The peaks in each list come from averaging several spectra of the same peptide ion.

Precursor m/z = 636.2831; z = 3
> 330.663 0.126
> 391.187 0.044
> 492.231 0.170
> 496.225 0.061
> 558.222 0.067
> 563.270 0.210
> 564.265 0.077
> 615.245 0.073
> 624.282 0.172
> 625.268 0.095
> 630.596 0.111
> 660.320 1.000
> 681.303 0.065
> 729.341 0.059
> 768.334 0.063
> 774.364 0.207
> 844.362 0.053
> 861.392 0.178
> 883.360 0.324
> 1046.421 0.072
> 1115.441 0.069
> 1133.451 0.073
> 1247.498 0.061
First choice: MHNLQGSDYSNPATSER [confident]
Elemental formula: C77H119N25O30S
Calculated monoisotopic mass: 1905.8275 Da
Matched intensity: 96%
Bond coverage: 11 of 16
Stretches of unproven order: M1-L4, S15-R17
Fragment assignments:
- 330.663: y6²⁺
- 391.187: y3
- 492.231: y4
- 496.225: b4
- 558.222: b10-H2O²⁺
- 563.270: y5
- 564.265: y5 iso1
- 615.245: b11-H2O²⁺
- 624.282: b5
- 630.596: prec-NH3³⁺
- 660.320: y6
- 681.303: b6
- 768.334: b7
- 774.364: y7
- 844.362: y8-NH3
- 861.392: y8
- 883.360: b8
- 1046.421: b9
- 1115.441: b10-H2O
- 1133.451: b10
- 1247.498: b11

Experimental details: Organism: Zea mays. Spectra were acquired by CID fragmentation.